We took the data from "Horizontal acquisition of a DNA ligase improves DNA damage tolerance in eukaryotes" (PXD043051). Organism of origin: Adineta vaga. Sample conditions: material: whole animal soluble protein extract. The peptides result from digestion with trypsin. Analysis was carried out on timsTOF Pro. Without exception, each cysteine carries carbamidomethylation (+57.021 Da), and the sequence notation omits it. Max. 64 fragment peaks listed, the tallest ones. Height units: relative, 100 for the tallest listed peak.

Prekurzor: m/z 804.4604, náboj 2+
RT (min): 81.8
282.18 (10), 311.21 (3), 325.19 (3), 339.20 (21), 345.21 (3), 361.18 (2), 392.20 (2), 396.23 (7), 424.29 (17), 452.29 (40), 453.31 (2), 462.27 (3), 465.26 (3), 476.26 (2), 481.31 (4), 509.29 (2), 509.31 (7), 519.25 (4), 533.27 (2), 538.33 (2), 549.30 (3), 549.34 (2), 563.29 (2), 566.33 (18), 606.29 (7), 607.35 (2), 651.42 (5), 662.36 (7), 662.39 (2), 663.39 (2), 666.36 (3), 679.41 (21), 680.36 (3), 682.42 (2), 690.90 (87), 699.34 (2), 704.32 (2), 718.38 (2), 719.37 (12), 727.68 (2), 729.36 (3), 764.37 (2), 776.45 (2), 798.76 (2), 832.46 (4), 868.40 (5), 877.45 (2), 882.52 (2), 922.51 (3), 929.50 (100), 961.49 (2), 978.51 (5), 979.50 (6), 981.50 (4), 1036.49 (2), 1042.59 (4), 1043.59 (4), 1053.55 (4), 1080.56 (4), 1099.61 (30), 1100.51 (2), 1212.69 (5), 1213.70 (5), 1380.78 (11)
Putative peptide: NIPAIGIPILSSAADR - 50% or NIPALGIPILSSAADR - 50%
Fragment ions (best match): 282.18 -> internal IPA, 325.19 -> b3, 339.20 -> internal PAIG, 361.18 -> y3, 396.23 -> b4, 452.29 -> internal PAIGI, 465.26 -> y9(2+), 481.31 -> a5, 509.31 -> b5, 519.25 -> y5, 538.33 -> a6, 549.30 -> b6-NH3, 549.34 -> internal PAIGIP, 566.33 -> b6, 606.29 -> y6, 651.42 -> a7, 662.39 -> b7-NH3, 679.41 -> b7, 690.90 -> y14(2+), 719.37 -> y7, 832.46 -> y8, 929.50 -> y9, 1042.59 -> y10, 1043.59 -> y10 iso1, 1099.61 -> y11, 1212.69 -> y12, 1213.70 -> y12 iso1, 1380.78 -> y14